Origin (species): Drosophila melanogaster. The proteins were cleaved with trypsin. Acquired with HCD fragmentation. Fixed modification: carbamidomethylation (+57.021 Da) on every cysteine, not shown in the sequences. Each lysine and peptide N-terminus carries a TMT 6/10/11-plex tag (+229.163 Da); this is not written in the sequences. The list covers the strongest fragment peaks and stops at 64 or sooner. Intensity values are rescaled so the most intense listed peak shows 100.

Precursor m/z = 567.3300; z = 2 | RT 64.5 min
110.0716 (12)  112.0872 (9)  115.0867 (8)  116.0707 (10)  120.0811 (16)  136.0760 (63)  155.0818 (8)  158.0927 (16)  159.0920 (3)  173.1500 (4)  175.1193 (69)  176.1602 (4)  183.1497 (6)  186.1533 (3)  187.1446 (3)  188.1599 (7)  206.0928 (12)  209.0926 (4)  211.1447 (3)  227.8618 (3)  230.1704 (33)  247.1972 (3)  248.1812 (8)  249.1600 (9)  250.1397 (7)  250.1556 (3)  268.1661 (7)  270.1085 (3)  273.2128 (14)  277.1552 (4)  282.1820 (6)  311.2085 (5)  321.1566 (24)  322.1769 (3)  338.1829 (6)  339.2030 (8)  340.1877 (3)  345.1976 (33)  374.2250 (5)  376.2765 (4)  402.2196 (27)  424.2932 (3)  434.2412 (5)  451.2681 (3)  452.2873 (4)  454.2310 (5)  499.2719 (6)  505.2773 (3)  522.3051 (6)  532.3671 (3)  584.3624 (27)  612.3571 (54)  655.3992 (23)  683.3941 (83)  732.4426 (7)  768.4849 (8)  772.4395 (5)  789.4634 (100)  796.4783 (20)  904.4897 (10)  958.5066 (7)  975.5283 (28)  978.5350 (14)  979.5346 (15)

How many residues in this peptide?
8 amino acid residues.

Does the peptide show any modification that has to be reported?
None to report.

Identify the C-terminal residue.
Residue: arginine (R).

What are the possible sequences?
* DGPLALYR (confidence 99%)

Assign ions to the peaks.
immonium R-NH3 112.09, immonium Y 136.08, internal GP 155.08, y1-NH3 158.09, y1 175.12, internal PL-CO 183.15, internal PL 211.14, whole tag 230.17, internal LY-CO 249.16, internal GPL 268.17, internal LY 277.16, internal PLA 282.18, y2-NH3 321.16, y2 338.18, internal GPLA 339.20, b1 345.20, a2 374.23, b2 402.22, y3-NH3 434.24, y3 451.27, b3 499.27, y4-NH3 505.28, y4 522.31, a4 584.36, b4 612.36, a5 655.40, b5 683.39, y6 732.44, a6 768.48, y7-NH3 772.44, y7 789.46, b6 796.48

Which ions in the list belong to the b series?
b1, b2, b3, b4, b5 and b6.

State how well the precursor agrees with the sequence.
Error in ppm: +1.0 (calculated m/z 567.3295).

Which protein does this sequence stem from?
Congested-like trachea protein (colt, Q9VQG4), residues 265 to 272.